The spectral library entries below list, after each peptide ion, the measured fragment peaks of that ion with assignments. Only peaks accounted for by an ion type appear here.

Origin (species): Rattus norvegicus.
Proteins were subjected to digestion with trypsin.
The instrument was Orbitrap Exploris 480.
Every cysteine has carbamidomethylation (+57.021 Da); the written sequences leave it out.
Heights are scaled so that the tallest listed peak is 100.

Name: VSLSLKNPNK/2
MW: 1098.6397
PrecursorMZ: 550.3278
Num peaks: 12
129.102 100 y1-H2O
147.113 15 y1
159.113 8 a2
187.108 9 b2
244.129 11 y2-NH3
358.209 8 y3
400.735 4 y7^2+
472.253 5 y4
500.789 9 y9^2+
600.348 5 y5
713.429 4 y6
800.464 14 y7
Match confidence: 0.99

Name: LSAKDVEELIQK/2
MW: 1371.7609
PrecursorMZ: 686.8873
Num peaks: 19
129.102 100 y1-H2O
147.113 26 y1
173.129 13 a2
201.123 12 b2
244.166 11 a3
254.150 5 b3-H2O
258.145 17 y2-NH3
275.172 10 y2
388.256 6 y3
515.283 5 b5
551.310 6 y9^2+
586.831 5 y10^2+
759.422 5 y6
858.495 7 y7
872.436 12 b8
973.520 22 y8
985.523 12 b9
1098.609 5 b10
1101.614 5 y9
Match confidence: 0.99

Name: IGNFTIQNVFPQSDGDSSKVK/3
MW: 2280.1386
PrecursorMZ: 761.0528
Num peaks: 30
120.081 99 imm F
129.102 44 y1-H2O
143.118 8 a2
147.113 15 y1
171.113 17 b2
186.124 7 internal NV-CO
187.144 10 internal TI-CO
198.124 7 internal PQ-CO
214.119 6 internal NV
215.139 7 internal TI
216.098 6 internal QS
226.119 23 internal PQ
242.150 6 internal IQ
243.109 9 internal QN
285.155 15 b3
342.178 7 internal QNV
356.194 6 internal IQN
432.224 5 b4
515.262 7 b5-H2O
533.272 6 b5
548.338 11 y5
720.388 14 y7
835.412 9 y8
888.461 11 b8
922.448 25 y9
987.524 7 b9
1050.504 8 y10
1147.559 100 y11
1294.630 22 y12
1393.700 5 y13
Match confidence: 0.99